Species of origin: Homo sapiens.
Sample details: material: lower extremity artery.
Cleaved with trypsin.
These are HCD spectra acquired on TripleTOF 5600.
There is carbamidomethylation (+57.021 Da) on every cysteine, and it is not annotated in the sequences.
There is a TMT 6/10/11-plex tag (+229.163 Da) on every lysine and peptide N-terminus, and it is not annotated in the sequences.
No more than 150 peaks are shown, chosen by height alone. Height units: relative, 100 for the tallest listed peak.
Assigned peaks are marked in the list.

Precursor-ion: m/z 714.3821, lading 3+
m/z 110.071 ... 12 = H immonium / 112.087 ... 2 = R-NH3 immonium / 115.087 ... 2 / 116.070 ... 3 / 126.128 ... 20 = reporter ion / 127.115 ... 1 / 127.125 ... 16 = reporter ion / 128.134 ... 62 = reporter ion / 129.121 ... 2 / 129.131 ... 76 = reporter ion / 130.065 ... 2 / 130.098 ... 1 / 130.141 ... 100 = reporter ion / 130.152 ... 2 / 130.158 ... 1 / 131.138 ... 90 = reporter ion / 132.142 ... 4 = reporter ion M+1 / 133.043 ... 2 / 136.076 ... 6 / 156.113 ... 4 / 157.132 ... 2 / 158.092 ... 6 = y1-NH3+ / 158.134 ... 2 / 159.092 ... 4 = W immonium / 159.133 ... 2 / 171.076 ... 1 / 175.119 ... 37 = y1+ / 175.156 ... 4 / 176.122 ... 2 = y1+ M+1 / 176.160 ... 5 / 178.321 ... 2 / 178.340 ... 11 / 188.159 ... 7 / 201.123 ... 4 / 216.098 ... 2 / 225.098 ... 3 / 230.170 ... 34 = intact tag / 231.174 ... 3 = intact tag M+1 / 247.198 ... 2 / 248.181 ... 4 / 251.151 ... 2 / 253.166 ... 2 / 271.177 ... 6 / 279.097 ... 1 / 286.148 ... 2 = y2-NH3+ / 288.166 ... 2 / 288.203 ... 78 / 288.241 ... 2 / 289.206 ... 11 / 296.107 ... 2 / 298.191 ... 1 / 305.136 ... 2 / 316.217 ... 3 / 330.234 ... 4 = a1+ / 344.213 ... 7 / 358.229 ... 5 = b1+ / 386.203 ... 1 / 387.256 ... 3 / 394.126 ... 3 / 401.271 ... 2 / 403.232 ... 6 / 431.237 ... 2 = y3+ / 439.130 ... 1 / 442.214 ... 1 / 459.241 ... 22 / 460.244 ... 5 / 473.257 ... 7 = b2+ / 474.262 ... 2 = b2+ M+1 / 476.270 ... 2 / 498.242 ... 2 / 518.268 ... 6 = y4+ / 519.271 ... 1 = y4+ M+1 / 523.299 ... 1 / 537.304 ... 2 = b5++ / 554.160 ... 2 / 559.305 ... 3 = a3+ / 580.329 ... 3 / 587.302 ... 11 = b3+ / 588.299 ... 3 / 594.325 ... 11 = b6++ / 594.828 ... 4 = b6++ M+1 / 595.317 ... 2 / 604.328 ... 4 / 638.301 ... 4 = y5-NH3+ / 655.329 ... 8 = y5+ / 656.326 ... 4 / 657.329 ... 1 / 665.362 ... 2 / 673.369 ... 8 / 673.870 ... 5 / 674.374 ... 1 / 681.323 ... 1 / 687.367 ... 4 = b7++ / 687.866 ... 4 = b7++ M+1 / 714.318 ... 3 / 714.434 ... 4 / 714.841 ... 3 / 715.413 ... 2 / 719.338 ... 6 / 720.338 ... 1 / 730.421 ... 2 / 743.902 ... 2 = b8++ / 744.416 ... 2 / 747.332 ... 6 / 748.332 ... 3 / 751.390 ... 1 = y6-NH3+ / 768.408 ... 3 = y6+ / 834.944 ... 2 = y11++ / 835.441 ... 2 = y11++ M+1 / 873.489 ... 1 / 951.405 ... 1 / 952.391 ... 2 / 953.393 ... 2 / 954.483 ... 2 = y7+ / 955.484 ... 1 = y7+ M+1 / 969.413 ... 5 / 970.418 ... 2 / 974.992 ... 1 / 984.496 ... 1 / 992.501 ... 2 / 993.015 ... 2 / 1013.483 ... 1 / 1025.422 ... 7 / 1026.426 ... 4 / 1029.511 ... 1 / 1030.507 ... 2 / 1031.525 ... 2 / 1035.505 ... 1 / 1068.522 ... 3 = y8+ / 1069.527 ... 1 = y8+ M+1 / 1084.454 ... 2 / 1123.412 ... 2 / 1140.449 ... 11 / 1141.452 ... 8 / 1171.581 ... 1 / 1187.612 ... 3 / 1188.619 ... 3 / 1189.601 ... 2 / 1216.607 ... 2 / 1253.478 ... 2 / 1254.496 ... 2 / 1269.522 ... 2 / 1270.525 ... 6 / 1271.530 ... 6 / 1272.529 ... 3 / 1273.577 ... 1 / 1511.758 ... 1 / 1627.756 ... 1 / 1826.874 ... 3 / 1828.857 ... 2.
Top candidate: QDNKENWLHSQQR [99%]
Mods: only the fixed ones; Elemental formula: C86[13C]8H147N27[15N]2O28; Monoisotopic mass: 2140.1179 Da; Precursor error: +3.0 ppm; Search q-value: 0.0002; Residues the ladder does not order: K4-E5
Likely also present: NDQCYDDIR [z=2] - 288.203 [y2+]; 403.232 [y3+]; 459.241 [b2+]; 681.323 [y5+]; 747.332 [b4+]; 969.413 [y7+]; 1025.422 [b6+]; 1140.449 [b7+]